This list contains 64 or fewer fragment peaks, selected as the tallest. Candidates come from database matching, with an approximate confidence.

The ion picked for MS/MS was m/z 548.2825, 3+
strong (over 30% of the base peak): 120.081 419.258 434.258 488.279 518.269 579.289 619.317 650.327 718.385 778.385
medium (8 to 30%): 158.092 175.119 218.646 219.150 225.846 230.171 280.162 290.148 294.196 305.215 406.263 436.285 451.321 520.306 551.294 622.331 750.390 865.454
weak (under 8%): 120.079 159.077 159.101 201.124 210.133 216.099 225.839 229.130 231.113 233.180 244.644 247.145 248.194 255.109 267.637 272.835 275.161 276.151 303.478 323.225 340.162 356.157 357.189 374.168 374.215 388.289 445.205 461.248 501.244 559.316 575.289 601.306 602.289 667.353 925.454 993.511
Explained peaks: [(120.081, "F immonium"), (158.092, "y1-17"), (159.077, "internal TG"), (175.119, "y1"), (201.124, "internal VT"), (216.099, "internal SQ"), (219.150, "internal FV-28"), (229.130, "y2-17"), (247.145, "internal FV"), (305.215, "intact tag"), (357.189, "y3-17"), (374.168, "internal TGSQ"), (374.215, "y3"), (419.258, "b1"), (461.248, "y4"), (501.244, "y5-17"), (518.269, "y5"), (551.294, "a2"), (579.289, "b2"), (601.306, "y6-18"), (602.289, "y6-17"), (619.317, "y6"), (622.331, "a3"), (650.327, "b3"), (718.385, "y7"), (750.390, "a4"), (778.385, "b4"), (865.454, "y8"), (925.454, "b5"), (993.511, "y9")]
ID: (+304.21)-NC(+57.02)AQFVTGSQAR
Certainty: secure
Other contenders: nothing close
Protein: ATP synthase peripheral stalk subunit d, mitochondrial (Atp5pd, P31399)
Protein positions: 100-111

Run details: The sample was prepared from Rattus norvegicus. Recorded for this sample: material: whole brain. Peptides were produced with trypsin as the protease. Spectra were acquired by HCD fragmentation; the instrument was Orbitrap Fusion.